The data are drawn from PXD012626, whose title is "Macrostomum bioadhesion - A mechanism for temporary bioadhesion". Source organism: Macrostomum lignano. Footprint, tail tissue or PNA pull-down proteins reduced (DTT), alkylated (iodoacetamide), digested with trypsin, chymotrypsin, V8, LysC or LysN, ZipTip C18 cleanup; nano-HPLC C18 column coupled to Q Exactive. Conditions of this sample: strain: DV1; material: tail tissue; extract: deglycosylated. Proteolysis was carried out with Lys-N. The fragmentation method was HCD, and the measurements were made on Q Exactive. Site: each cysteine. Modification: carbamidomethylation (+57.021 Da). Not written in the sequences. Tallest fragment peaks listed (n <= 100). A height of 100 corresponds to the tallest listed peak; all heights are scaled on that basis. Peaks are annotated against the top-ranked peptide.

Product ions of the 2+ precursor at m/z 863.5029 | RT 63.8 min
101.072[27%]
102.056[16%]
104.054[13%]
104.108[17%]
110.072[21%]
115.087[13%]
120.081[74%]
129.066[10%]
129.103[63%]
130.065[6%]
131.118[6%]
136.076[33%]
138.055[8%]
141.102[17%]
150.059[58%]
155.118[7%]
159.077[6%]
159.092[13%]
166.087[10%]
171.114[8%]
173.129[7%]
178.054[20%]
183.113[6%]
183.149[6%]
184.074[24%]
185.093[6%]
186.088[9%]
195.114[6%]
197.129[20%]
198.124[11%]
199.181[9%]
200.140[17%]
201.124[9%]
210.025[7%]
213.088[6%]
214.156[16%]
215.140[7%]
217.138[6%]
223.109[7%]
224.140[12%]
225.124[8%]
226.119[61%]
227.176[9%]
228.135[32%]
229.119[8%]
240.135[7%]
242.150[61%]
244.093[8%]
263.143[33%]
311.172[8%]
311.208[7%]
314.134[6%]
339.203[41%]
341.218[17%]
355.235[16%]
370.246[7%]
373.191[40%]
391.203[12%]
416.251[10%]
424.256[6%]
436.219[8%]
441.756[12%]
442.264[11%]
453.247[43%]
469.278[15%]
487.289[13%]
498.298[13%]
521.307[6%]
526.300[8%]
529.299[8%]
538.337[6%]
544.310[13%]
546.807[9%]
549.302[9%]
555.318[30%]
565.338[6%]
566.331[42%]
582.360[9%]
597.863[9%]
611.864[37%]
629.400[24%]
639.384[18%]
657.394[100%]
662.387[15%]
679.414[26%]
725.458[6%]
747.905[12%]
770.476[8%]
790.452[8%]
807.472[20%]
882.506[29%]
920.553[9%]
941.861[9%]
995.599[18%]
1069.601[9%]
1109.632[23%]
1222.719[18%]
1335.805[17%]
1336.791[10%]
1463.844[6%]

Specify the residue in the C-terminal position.
Methionine (M).

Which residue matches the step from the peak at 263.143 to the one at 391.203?
The two peaks differ by 128.060; this matches glutamine (Q), residue mass 128.059.

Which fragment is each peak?
150.059 = y1, 263.143 = y2, 391.203 = y3, 1069.601 = y9, 416.251 = b4, 487.289 = b5, 544.310 = b6, 657.394 = b7, 882.506 = b9, 441.756 = b9²⁺, 995.599 = b10, 498.298 = b10²⁺, 1109.632 = b11, 555.318 = b11²⁺, 1222.719 = b12, 611.864 = b12²⁺, 1335.805 = b13, 373.191 = y3-H2O, 198.124 = b2-H2O, 469.278 = b5-H2O, 526.300 = b6-H2O, 639.384 = b7-H2O, 546.807 = b11-NH3²⁺, 629.400 = a7, 242.150 = internal IAG, 339.203 = internal LPQ, 341.218 = internal INL, 355.235 = internal LLQ, 453.247 = internal PQIN, 566.331 = internal PQINL, 679.414 = internal PQINLL, 101.072 = immonium Q, 104.054 = immonium M

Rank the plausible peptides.
#1 KSSIAGLPQINLLQLM | 0.99

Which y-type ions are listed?
y1, y2, y3 and y9.

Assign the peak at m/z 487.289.
The m/z 487.289 peak is b5, meaning the first 5 residues (KSSIA), charge 1+.

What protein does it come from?
C2H2-type domain-containing protein (BOX15_Mlig024840g1, A0A267GWZ9), residues 108 to 123 (shared; other genes: 2).